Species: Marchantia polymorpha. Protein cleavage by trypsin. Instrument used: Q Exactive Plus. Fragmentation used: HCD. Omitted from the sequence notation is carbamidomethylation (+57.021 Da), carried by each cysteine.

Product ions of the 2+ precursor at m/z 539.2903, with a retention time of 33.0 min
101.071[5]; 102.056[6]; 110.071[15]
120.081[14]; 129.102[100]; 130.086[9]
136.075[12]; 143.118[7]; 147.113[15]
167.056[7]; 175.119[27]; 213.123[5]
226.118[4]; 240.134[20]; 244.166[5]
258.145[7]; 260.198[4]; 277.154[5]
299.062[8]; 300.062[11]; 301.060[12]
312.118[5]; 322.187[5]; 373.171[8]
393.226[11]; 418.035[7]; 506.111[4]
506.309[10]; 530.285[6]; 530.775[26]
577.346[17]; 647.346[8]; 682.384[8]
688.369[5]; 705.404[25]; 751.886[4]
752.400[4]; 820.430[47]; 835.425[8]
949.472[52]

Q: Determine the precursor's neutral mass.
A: 1076.566 Da; that is (m/z − 1.00728) times 2.

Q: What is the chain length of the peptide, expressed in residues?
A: The peptide has 9 residues.

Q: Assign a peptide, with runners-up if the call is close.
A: KEDQALAFR
How sure: secure

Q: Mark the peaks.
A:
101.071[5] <Q immonium>; 102.056[6] <E immonium>; 110.071[15] <?>
120.081[14] <F immonium>; 129.102[100] <?>; 130.086[9] <?>
136.075[12] <?>; 143.118[7] <?>; 147.113[15] <?>
167.056[7] <?>; 175.119[27] <y1>; 213.123[5] <?>
226.118[4] <?>; 240.134[20] <b2-H2O>; 244.166[5] <?>
258.145[7] <b2>; 260.198[4] <?>; 277.154[5] <?>
299.062[8] <?>; 300.062[11] <?>; 301.060[12] <?>
312.118[5] <?>; 322.187[5] <y2>; 373.171[8] <b3>
393.226[11] <y3>; 418.035[7] <?>; 506.111[4] <?>
506.309[10] <y4>; 530.285[6] <p-H2O(2+)>; 530.775[26] <p-NH3(2+)>
577.346[17] <y5>; 647.346[8] <?>; 682.384[8] <?>
688.369[5] <?>; 705.404[25] <y6>; 751.886[4] <?>
752.400[4] <?>; 820.430[47] <y7>; 835.425[8] <?>
949.472[52] <y8>